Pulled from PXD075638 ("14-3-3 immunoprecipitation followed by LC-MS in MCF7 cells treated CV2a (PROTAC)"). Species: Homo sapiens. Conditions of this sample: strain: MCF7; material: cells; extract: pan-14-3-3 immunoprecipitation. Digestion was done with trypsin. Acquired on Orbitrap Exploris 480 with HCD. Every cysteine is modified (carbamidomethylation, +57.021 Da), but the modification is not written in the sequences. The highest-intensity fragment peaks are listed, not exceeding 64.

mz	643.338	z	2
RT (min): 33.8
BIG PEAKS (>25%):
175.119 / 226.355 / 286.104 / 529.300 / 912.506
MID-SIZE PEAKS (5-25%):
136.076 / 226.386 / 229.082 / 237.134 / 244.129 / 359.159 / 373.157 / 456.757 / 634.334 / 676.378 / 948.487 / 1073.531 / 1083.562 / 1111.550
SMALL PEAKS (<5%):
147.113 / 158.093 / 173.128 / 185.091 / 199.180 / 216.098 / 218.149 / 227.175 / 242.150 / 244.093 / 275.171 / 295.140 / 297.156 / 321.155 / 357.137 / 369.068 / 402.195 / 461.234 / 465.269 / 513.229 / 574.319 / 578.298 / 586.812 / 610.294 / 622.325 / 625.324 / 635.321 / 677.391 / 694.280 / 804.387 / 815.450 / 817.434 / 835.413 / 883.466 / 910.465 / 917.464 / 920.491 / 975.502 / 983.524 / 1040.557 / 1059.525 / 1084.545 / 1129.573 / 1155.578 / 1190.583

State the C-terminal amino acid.
R, arginine.

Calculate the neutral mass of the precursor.
It is 1284.661 Da, since (m/z − 1.00728) × 2 gives that value.

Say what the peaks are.
175.119: y1 +R, 676.378: y5, 465.269: y7++ +PR, 529.300: y9++ +GA, 586.812: y10++ +D, 229.082: b2 +[Acetyl]-AD, 286.104: b3 +G, 357.137: b4 +A, 610.294: b6 +PR, 835.413: b8 +PQ, 948.487: b9 +L, 1111.550: b10 +Y, 158.093: y1-NH3, 321.155: y2-NH3, 815.450: y6-NH3, 912.506: y7-NH3, 456.757: y7-NH3++, 1040.557: y9-NH3, 1155.578: y10-NH3, 578.298: y10-NH3++, 920.491: a9, 1083.562: a10, 634.334: p-H2O++, 242.150: internal QL, 244.093: internal DGA, 136.076: Imm-Y

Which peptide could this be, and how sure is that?
[Acetyl]-ADGAPRPQLYR (very strong)

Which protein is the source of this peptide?
Rho guanine nucleotide exchange factor 17 (ARHGEF17, Q96PE2), residues 2 to 12.